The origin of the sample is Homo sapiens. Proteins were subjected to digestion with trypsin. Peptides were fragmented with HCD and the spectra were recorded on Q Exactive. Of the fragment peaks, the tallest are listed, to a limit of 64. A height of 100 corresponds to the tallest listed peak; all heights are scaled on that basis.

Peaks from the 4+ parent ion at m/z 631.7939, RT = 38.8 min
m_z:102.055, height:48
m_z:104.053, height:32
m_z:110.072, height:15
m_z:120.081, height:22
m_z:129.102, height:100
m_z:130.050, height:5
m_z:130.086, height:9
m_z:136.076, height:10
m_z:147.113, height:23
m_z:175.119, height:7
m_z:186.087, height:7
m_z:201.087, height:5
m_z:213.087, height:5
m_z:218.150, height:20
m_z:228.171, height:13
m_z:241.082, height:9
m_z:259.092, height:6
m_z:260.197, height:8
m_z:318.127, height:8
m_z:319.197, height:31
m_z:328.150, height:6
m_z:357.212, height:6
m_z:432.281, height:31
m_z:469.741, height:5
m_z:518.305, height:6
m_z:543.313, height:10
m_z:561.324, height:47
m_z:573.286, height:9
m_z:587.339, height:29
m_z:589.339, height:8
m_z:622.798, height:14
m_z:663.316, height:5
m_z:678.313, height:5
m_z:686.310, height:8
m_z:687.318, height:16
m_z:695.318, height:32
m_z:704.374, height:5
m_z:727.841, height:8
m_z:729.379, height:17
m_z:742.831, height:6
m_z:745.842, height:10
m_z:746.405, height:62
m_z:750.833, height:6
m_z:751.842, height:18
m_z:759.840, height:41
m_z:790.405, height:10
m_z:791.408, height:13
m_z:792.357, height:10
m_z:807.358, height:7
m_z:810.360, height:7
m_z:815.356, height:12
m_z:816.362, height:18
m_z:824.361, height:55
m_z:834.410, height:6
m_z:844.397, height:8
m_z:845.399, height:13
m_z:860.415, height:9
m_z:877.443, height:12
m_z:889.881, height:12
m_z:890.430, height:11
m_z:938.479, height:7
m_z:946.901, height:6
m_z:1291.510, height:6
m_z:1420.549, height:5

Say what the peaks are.
E immonium	102.055
M immonium	104.053
y1-H2O	129.102
y1-NH3	130.086
y1	147.113
int(NA)	186.087
int(AE)	201.087
y2	218.150
b2	228.171
int(EE-H2O)	241.082
int(EE)	259.092
y3	319.197
b3	357.212
y4	432.281
y5-H2O	543.313
y5	561.324
b9++	573.286
b11-H2O++	686.310
b11++	695.318
y7-NH3	729.379
y7	746.405
b12-H2O++	750.833
b12++	759.840
b13-H2O++	815.356
b13++	824.361
y8-NH3	860.415
y8	877.443
b14++	889.881
b15++	946.901

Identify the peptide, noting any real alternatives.
VKEM[Oxidation]NERLEDEEEMNAELTAK
Reliability: very strong

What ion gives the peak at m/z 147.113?
The ion at m/z 147.113 is y1, corresponding to the last residue (K), charge 1+.

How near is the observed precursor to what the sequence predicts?
m/z (calc) = 631.7940; error = -0.2 ppm.

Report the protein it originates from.
Myosin-6 (MYH6, P13533), residues 921 to 941; the same sequence is also encoded elsewhere (other genes: 1).